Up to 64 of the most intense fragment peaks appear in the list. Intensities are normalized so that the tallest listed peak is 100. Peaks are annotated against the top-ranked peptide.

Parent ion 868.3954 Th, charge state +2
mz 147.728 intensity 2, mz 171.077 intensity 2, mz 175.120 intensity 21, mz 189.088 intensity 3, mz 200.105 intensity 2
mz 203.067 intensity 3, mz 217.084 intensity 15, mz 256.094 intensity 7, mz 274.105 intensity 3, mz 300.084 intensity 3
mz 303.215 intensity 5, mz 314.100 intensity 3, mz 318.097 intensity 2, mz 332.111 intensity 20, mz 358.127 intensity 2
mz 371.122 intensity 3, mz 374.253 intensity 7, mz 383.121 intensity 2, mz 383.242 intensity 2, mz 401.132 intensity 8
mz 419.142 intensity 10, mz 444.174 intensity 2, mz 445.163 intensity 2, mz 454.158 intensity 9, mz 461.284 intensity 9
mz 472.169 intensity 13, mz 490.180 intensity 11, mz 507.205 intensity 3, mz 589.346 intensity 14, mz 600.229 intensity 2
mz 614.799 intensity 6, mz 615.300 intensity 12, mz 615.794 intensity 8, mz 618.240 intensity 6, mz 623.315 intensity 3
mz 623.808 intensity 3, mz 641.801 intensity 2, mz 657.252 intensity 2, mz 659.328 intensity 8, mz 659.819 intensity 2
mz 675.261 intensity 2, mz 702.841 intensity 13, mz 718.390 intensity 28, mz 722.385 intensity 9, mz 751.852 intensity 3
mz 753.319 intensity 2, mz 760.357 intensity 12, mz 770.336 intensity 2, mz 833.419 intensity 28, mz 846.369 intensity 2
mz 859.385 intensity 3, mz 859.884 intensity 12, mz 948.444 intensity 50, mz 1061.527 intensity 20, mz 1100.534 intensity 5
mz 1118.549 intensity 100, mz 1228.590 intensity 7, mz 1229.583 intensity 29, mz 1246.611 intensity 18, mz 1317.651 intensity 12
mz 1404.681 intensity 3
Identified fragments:
175.120 y1
189.088 a2
200.105 internal AQ
203.067 internal DS
217.084 b2
256.094 internal DSA-H2O
274.105 internal DSA
300.084 internal DDS-H2O
303.215 y2
314.100 b3-H2O
318.097 internal DDS
332.111 b3
374.253 y3
401.132 b4-H2O
419.142 b4
461.284 y4
472.169 b5-H2O
490.180 b5
589.346 y5
600.229 b6-H2O
614.799 y11-H2O^2+
615.300 y11-NH3^2+
618.240 b6
623.808 y11^2+
657.252 b7-H2O
659.328 y12^2+
675.261 b7
702.841 y13^2+
718.390 y6
760.357 y14^2+
770.336 b8-H2O
833.419 y7
859.385 precursor-H2O^2+
859.884 precursor-NH3^2+
948.444 y8
1061.527 y9
1100.534 y10-H2O
1118.549 y10
1228.590 y11-H2O
1229.583 y11-NH3
1246.611 y11
1317.651 y12
1404.681 y13
Proposed sequence: TDDSAQGLDDEQSAKR
Confidence in the match: 0.99
Modified residues: none; Precursor error: +6.1 ppm; Share of listed intensity explained: 90%; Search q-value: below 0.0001; Measured neutral mass: 1734.776 Da; Stretches of unproven order: T1-D2

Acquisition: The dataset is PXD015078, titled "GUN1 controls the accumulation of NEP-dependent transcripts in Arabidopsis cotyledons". Sampled organism(s): Arabidopsis thaliana. Sample conditions: strain: Col-0; genotype: wild type; material: seedlings (cotyledons); treatment: lincomycin; time: 6 days after sowing; extract: soluble protein fraction. Cleavage enzyme: trypsin. These spectra were measured on Q Exactive.